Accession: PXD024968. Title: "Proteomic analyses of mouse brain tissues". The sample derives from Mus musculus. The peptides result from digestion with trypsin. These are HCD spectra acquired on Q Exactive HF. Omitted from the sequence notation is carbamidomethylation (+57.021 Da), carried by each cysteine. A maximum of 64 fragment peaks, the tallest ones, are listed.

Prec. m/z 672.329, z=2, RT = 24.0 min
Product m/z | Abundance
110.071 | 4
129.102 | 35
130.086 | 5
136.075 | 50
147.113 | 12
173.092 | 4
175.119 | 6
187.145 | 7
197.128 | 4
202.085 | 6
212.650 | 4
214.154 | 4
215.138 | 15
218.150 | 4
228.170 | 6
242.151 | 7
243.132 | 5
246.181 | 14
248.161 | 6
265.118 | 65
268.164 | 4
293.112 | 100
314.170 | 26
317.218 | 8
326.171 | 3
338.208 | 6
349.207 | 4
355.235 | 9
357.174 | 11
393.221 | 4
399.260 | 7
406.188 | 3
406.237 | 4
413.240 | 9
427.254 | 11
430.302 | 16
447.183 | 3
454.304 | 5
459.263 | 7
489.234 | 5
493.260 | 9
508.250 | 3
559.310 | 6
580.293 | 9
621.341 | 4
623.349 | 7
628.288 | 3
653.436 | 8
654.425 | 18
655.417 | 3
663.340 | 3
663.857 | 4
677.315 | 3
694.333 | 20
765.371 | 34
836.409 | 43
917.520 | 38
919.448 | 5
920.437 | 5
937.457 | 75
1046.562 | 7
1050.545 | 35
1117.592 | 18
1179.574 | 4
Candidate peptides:
1. YEITAANSSGTTK isolated at M+1, probability 90%
Theoretical neutral mass: 1341.6412 Da
Explained intensity: 64%
Backbone bonds with an ion: 11 of 12
Order taken from the database: S9-G10
Fragment annotation: 129.102 (y1-H2O); 130.086 (y1-NH3); 136.075 (Imm-Y); 147.113 (y1); 173.092 (int TA); 187.145 (int IT-CO); 197.128 (int IT-H2O); 215.138 (int IT); 243.132 (int EI); 248.161 (y2); 265.118 (a2); 293.112 (b2); 349.207 (y3); 489.234 (b4-H2O); 493.260 (y5); 580.293 (y6); 677.315 (y7-NH3); 694.333 (y7); 765.371 (y8); 836.409 (y9); 919.448 (y10-H2O); 920.437 (y10-NH3); 937.457 (y10); 1050.545 (y11); 1179.574 (y12)
Probably co-isolated: VKAEPAKIDAFR [z=2] - 175.119 (y1); 228.170 (b2); 393.221 (y3); 508.250 (y4); 917.520 (y8); 1046.562 (y9); 1117.592 (y10)